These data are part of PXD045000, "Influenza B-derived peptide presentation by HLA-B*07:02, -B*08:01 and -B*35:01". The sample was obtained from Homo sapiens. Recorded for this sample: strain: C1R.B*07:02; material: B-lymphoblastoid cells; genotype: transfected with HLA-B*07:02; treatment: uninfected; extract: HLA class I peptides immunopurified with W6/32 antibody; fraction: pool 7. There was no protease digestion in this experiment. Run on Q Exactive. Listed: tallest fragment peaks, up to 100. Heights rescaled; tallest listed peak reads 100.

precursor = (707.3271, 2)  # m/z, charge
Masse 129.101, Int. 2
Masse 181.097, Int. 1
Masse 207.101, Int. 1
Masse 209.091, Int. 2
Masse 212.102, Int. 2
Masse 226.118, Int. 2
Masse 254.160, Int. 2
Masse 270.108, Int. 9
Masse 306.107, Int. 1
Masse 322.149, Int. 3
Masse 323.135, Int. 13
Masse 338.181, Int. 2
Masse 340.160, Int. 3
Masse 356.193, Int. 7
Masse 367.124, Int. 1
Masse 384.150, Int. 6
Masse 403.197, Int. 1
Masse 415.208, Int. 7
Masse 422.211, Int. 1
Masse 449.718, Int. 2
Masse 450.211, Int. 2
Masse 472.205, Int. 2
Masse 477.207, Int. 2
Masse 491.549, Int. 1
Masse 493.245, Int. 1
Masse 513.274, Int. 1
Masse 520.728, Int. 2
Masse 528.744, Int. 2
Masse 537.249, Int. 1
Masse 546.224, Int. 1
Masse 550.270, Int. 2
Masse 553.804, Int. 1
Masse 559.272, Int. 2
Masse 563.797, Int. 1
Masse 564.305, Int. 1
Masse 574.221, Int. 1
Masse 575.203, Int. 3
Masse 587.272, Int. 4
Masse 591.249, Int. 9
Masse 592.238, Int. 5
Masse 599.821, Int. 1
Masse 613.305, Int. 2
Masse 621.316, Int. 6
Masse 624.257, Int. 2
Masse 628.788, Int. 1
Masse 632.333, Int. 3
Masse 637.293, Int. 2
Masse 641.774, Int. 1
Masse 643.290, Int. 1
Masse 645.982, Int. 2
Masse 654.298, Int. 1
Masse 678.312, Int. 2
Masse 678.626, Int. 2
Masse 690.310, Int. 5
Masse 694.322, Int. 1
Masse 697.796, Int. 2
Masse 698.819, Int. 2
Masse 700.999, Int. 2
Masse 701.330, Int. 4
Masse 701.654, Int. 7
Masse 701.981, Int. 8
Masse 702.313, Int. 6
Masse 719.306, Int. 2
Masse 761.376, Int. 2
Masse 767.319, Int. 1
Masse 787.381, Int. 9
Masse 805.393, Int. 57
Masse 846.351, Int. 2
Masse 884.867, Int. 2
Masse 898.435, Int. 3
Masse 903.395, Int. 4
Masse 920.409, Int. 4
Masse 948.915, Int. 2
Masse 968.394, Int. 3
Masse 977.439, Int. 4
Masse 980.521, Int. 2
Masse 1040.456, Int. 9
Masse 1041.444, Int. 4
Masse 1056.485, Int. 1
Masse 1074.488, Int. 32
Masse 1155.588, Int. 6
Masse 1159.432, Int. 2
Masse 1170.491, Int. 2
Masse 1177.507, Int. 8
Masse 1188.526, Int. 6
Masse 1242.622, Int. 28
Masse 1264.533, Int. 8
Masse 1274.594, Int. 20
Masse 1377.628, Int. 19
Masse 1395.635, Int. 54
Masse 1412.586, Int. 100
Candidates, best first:
#1 QPNPGDPSAGHHSL: 0.99
Theoretical neutral mass: 1412.6433 Da; Explained intensity: 40%; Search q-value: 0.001; Order not fixed by the main ion series: P7-S8, H12-S13
Explained peaks: 209.091 = b2-NH3, 226.118 = b2, 270.108 = int PGD, 322.149 = b3-H2O, 323.135 = b3-NH3, 338.181 = y3-H2O, 340.160 = b3, 356.193 = y3, 384.150 = int NPGD, 403.197 = y8++, 477.207 = b5-NH3, 493.245 = y4, 520.728 = b11-H2O++, 528.744 = y11-H2O++, 550.270 = y5, 591.249 = b6-H2O, 592.238 = b6-NH3, 621.316 = y6, 641.774 = b13++, 643.290 = y13++, 698.819 = precursor-NH3++, 787.381 = y8-H2O, 805.393 = y8, 903.395 = b10-H2O, 920.409 = y9, 977.439 = y10, 1040.456 = b11-H2O, 1041.444 = b11-NH3, 1056.485 = y11-H2O, 1074.488 = y11, 1177.507 = b12-H2O, 1188.526 = y12, 1264.533 = b13-H2O